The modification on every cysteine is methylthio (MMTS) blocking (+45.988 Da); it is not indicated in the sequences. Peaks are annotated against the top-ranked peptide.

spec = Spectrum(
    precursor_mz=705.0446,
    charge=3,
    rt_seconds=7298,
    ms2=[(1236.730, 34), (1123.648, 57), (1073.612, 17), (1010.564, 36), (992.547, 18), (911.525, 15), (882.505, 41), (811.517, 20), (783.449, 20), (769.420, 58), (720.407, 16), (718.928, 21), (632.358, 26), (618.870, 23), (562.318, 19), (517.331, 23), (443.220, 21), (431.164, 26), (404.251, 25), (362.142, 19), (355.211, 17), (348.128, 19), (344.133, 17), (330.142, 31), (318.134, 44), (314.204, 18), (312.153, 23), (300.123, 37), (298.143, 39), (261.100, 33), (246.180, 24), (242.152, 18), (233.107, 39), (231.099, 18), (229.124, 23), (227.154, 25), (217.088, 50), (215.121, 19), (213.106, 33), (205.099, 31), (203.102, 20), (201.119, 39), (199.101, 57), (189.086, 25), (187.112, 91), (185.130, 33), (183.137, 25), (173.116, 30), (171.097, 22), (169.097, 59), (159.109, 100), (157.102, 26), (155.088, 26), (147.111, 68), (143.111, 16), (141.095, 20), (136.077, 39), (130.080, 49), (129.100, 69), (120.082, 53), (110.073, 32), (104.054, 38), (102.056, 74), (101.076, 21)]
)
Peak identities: 147.111 [y1], 246.180 [y2], 404.251 [y4], 517.331 [y5], 632.358 [y6], 769.420 [y7], 882.505 [y8], 1010.564 [y9], 1123.648 [y10], 1236.730 [y11], 618.870 [y11^2+], 718.928 [y13^2+], 783.449 [y14^2+], 992.547 [y9-H2O], 169.097 [b2-H2O], 298.143 [b3-H2O], 102.056 [E immonium], 104.054 [M immonium], 110.073 [H immonium]
Sequence: VSETMESIILQLHDISAVK - 99%
Elemental formula: C92H157N23O31S
Error: -0.8 ppm
Share of listed intensity explained: 34%
Observed mass: 2112.112 Da
Residues the ladder does not order: V1-M5, S7-I8, S16-A17

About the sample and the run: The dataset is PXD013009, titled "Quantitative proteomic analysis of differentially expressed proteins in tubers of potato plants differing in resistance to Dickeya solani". Species of origin: Solanum tuberosum. Experimental condition: material: tuber tissue. Proteins were proteolysed with trypsin. Source instrument: Q Exactive.